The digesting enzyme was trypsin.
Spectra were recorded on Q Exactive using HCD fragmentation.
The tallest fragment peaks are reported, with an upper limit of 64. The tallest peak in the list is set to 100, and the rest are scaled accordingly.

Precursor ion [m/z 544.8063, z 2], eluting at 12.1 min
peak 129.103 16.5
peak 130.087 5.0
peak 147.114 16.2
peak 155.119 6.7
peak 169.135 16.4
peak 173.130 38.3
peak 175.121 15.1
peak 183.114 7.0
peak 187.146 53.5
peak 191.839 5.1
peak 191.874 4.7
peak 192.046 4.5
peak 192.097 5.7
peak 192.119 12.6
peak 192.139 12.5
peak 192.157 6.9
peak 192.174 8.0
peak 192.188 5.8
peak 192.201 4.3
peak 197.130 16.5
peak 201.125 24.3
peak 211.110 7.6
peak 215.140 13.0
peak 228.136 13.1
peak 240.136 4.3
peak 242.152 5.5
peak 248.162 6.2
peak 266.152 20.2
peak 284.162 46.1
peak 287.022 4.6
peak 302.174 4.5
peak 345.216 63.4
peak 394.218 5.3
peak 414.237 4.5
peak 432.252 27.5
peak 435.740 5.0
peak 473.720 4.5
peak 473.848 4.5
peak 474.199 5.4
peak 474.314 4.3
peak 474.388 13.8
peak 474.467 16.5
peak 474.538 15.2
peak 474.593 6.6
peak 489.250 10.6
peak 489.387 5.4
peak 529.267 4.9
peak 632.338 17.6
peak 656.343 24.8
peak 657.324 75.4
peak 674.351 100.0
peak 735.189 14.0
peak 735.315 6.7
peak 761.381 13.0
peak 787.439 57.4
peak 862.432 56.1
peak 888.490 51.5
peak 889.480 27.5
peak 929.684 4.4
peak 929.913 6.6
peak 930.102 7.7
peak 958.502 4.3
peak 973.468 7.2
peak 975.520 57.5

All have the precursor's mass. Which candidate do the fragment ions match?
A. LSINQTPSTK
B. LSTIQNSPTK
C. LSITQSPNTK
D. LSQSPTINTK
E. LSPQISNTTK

Choice B (LSTIQNSPTK). b and y ions with a match: 6 for A, 11 for B, 6 for C, 5 for D and 5 for E.

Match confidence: secure, 99%
Fragment annotation: 147.114 -> y1; 248.162 -> y2; 345.216 -> y3; 432.252 -> y4; 674.351 -> y6; 787.439 -> y7; 394.218 -> y7 2+; 888.490 -> y8; 975.520 -> y9; 201.125 -> b2; 302.174 -> b3; 129.103 -> y1-H2O; 130.087 -> y1-NH3; 414.237 -> y4-H2O; 529.267 -> y5-NH3; 656.343 -> y6-H2O; 657.324 -> y6-NH3; 435.740 -> y8-H2O 2+; 958.502 -> y9-NH3; 183.114 -> b2-H2O; 284.162 -> b3-H2O; 173.130 -> a2; 187.146 -> int. TI-CO; 197.130 -> int. TI-H2O; 215.140 -> int. TI; 242.152 -> int. IQ